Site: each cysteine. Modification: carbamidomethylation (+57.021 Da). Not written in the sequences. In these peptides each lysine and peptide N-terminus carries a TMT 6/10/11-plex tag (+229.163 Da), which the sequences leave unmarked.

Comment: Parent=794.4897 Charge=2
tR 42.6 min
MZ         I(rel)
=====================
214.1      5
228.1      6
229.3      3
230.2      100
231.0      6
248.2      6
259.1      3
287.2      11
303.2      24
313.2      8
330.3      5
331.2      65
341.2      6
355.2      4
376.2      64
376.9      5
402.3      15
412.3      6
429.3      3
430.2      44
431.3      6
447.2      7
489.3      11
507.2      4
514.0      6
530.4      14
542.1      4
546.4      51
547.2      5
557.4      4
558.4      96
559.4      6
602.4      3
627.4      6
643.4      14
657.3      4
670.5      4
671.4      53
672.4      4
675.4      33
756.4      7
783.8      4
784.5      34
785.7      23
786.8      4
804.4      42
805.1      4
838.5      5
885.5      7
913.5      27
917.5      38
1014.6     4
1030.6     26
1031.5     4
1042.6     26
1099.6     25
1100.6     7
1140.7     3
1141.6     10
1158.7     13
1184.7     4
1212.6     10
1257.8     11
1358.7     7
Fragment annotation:
y1	376.2
y2	489.3
y3	546.4
y4	675.4
y5	804.4
y6	917.5
y7	1030.6
y8	1158.7
y9	1257.8
b1	331.2
b2	430.2
b3	558.4
b4	671.4
b5	784.5
b6	913.5
b7	1042.6
b8	1099.6
b9	1212.6
y4-H2O	657.3
y8-H2O	1140.7
y8-NH3	1141.6
b2-H2O	412.3
a1	303.2
a2	402.3
a3	530.4
a4	643.4
a7	1014.6
a9	1184.7
b2 M+1	431.3
y3 M+1	547.2
b3 M+1	559.4
b4 M+1	672.4
y7 M+1	1031.5
b8 M+1	1100.6
Candidate: TVQLIEEGIK - 99%
Mods: only the fixed ones | Chemical formula: C66[13C]8H128N14[15N]2O21 | Error: -0.0 ppm | Explained intensity: 75% | Cleavages seen: 9 of 9 | Source protein: Beta-mannosidase (Manba, Q8K2I4) | Protein's organism: Mus musculus | Stretches of unproven order: none

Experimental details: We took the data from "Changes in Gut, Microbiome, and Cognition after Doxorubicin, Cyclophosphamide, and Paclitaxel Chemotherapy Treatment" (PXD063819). In terms of species, the sample is from Mus musculus. The proteins had been digested by trypsin. The instrument used was Orbitrap Eclipse. Fragment tolerance: 0.5 m/z.